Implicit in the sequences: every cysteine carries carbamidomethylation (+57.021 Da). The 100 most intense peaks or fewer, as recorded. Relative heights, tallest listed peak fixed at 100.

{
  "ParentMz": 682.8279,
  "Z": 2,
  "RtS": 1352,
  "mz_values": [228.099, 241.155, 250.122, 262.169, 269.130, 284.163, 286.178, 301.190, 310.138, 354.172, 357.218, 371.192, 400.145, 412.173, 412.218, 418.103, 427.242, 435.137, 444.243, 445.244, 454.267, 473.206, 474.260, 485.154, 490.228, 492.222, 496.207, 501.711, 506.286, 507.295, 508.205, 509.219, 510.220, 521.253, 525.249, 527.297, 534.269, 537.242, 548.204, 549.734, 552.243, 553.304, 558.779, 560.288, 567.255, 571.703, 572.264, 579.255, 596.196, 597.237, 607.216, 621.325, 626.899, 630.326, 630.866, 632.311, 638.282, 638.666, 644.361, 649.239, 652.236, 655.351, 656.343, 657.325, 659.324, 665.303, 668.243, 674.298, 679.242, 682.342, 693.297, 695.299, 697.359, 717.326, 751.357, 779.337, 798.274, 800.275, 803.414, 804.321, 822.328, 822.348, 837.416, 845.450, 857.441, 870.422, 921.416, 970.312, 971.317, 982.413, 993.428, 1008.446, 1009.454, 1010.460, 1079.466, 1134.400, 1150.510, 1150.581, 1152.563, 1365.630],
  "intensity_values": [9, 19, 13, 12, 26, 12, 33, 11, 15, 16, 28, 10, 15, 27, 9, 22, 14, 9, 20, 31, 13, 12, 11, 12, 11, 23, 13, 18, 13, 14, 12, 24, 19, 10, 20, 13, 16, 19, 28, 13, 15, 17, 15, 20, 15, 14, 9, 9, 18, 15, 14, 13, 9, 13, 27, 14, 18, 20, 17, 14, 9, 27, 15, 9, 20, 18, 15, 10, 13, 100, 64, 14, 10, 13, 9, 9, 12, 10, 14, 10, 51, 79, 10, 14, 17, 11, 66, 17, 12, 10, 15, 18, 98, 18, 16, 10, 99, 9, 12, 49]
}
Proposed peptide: TIAASVENADMSR
P(correct): 99%
Not ruled out: none
Modifications: none
Elemental formula: C54H93N17O22S
Monoisotopic mass: 1363.6402 Da
Mass error: +0.8 ppm
Matched intensity: 25%
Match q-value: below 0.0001
Source protein: Erythritol catabolism regulatory protein EryD (eryD, Q2YIQ4)
Protein positions: 261-273
Species: Brucella abortus
Neutral mass: 1363.641 Da
Order not fixed by the main ion series: D10-R13
Fragment matches: 579.26 is y5 | 693.30 is y6 +N | 822.35 is y7 +E | 921.42 is y8 +V | 1008.45 is y9 +S | 1079.47 is y10 +A | 1150.51 is y11 +A | 632.31 is y12++ +I | 286.18 is b3 +TIA | 357.22 is b4 +A | 444.24 is b5 +S | 857.44 is b9 | 804.32 is y7-H2O | 496.21 is y9-NH3++ | 567.26 is y11-NH3++

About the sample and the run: Sample from Brucella abortus. Sample details: material: cell lysate; extract: Strep-tag affinity pull-down of MpcA (MagStrep XT beads). Digestion of the proteins employed trypsin. Note that the instrument was timsTOF Pro.